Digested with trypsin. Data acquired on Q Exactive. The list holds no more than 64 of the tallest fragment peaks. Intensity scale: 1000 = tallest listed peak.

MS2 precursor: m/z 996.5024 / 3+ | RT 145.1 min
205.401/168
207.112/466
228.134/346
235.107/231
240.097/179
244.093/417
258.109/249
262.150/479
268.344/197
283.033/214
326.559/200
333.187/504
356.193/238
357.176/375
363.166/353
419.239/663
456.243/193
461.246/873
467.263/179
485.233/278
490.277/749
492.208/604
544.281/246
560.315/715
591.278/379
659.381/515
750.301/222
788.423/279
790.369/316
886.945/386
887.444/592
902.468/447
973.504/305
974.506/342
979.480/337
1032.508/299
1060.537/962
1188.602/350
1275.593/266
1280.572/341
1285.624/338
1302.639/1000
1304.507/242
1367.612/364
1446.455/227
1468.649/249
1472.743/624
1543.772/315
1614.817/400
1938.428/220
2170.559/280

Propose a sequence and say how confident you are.
SFQEVQAQLNEVAAGLNQSANEVVQASR (near certain)

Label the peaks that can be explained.
207.112 (a2), 228.134 (internal-VQ), 235.107 (b2), 240.097 (internal-QE-18), 244.093 (internal-NE), 258.109 (internal-QE), 262.150 (y2), 333.187 (y3), 356.193 (internal-QLN), 357.176 (internal-QEV), 363.166 (b3), 456.243 (internal-LNEV), 461.246 (y4), 485.233 (internal-QEVQ), 492.208 (b4), 560.315 (y5), 591.278 (b5), 659.381 (y6), 788.423 (y7), 790.369 (b7), 902.468 (y8), 973.504 (y9), 974.506 (y9 13C), 1060.537 (y10), 1188.602 (y11), 1302.639 (y12), 1472.743 (y14), 1543.772 (y15), 1614.817 (y16)